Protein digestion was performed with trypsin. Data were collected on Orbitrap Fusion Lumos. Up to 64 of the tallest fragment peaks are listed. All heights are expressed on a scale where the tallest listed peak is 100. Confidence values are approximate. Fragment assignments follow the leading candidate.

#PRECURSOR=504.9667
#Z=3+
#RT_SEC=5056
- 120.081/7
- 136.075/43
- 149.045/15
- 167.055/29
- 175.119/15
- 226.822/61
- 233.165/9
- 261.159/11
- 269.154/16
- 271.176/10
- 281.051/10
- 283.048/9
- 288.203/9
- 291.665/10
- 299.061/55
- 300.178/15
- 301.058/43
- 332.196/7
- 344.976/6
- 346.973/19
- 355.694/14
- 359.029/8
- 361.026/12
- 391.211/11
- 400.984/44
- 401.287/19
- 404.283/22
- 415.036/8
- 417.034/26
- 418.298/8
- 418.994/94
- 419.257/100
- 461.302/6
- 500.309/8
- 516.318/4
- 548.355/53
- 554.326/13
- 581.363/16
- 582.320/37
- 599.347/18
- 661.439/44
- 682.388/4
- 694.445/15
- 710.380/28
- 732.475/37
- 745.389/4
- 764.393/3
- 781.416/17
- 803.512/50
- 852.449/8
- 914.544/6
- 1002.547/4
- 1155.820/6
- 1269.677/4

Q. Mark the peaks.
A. y1 +R = 175.119, y2 +L = 288.203, y3 +I = 401.287, y4 +F = 548.355, y5 +L = 661.439, y6 +A = 732.475, y7 +A = 803.512, b1 +(+304.21)-N = 419.257, b2 +Y = 582.320, b3 +Q = 710.380, b4 +A = 781.416, b5 +A = 852.449, y2-NH3 = 271.176, y8-NH3 = 914.544, b4-NH3 = 764.393, a2 = 554.326, a3 = 682.388, LF-CO internal = 233.165, LF internal = 261.159, ALF internal = 332.196, imm F = 120.081, imm Y = 136.075

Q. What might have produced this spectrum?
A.
#1 (+304.21)-NYQAALFILR (prob. 99%)

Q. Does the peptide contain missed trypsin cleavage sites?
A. No, none.

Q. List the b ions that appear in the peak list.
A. b1, b2, b3, b4 and b5.

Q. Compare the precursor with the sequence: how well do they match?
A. Theory gives m/z 504.9668; the error is then -0.1 ppm.

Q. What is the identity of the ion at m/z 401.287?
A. m/z 401.287 represents y3, namely the last 3 residues (ILR), charge 1+.